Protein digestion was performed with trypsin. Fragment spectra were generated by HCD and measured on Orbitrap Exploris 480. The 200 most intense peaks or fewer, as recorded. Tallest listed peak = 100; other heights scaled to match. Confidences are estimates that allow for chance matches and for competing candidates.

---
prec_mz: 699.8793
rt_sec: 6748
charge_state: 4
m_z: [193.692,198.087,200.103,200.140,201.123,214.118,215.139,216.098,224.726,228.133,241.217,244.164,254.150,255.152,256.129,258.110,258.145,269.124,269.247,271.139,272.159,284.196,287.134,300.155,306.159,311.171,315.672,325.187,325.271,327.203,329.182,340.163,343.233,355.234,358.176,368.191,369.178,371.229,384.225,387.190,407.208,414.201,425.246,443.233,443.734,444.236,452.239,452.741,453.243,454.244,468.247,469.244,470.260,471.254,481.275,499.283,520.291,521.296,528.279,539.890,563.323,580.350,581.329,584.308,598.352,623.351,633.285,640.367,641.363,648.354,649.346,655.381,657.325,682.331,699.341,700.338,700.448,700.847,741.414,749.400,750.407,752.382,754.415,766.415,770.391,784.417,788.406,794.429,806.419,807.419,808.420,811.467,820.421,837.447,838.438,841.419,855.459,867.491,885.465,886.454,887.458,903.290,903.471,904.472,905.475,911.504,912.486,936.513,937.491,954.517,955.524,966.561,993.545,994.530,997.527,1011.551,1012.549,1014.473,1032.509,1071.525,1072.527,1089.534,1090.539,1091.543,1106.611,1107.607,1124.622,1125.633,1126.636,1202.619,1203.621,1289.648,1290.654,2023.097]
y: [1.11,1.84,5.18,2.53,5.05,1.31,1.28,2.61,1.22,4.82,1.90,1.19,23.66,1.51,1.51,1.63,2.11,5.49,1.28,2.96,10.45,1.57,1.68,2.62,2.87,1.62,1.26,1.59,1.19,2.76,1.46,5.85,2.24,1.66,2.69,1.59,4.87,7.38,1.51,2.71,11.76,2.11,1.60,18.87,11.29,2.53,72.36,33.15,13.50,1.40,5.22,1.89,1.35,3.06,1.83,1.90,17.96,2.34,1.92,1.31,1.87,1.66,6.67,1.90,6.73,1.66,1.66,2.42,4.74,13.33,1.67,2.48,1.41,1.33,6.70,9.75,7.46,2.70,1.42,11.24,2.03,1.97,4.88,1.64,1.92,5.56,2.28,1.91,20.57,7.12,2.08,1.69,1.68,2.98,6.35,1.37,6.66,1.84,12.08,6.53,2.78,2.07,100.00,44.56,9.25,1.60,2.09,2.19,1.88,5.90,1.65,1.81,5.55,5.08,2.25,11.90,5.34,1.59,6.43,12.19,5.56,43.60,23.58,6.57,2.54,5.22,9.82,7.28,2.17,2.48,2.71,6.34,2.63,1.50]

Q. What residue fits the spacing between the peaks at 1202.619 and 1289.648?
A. Gap of 87.029 observed, consistent with residue mass 87.032 for serine (S).

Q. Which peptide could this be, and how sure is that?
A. GTLVNIGEAVGIIAAQSIGEPGTQLTMR (very strong, 99%)

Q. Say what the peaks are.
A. int. QS-H2O (198.09); int. AQ (200.10); int. NI-CO (200.14); int. SI (201.12); int. VN (214.12); int. TL (215.14); int. QS (216.10); int. NI (228.13); a(3) (244.16); b(3)-H2O (254.15); b(3)-H2O iso1 (255.15); int. PGT (256.13); int. GEA (258.11); int. SIG (258.15); int. AQS-H2O (269.12); int. AAQ (271.14); b(3) (272.16); int. GII (284.20); int. AQS (287.13); int. IGE (300.16); y(2) (306.16); int. QSI-H2O (311.17); y(5)-H2O 2+ (315.67); int. LVN (327.20); int. QSI (329.18); a(4) (343.23); int. GIIA (355.23); b(4) (371.23); int. VNIG (384.23); int. SIGE (387.19); y(3) (407.21); int. NIGE (414.20); y(8)-H2O 2+ (443.23); y(8)-H2O 2+ iso1 (443.73); y(8)-H2O 2+ iso2 (444.24); y(8) 2+ (452.24); y(8) 2+ iso1 (452.74); y(8) 2+ iso2 (453.24); b(5)-NH3 (468.25); y(4) (520.29); y(4) iso1 (521.30); b(6)-H2O (580.35); b(6)-NH3 (581.33); b(6) (598.35); y(5) (648.35); b(7) (655.38); y(6) (749.40); y(6) iso1 (750.41); b(8)-H2O (766.42); b(8) (784.42); y(7)-H2O (788.41); y(7) (806.42); y(7) iso1 (807.42); y(7) iso2 (808.42); b(9)-H2O (837.45); b(9)-NH3 (838.44); b(9) (855.46); y(8)-H2O (885.47); y(8)-NH3 (886.45); y(8)-NH3 iso1 (887.46); y(8) (903.47); y(8) iso1 (904.47); y(8) iso2 (905.48); b(10)-H2O (936.51); b(10)-NH3 (937.49); b(10) (954.52); b(10) iso1 (955.52); b(11)-H2O (993.55); b(11)-NH3 (994.53); b(11) (1011.55); b(11) iso1 (1012.55); y(9) (1032.51); y(10)-H2O (1071.53); y(10)-H2O iso1 (1072.53); y(10) (1089.53); y(10) iso1 (1090.54); y(10) iso2 (1091.54); b(12)-H2O (1106.61); b(12)-NH3 (1107.61); b(12) (1124.62); b(12) iso1 (1125.63); b(12) iso2 (1126.64); y(11) (1202.62); y(11) iso1 (1203.62); y(12) (1289.65); y(12) iso1 (1290.65)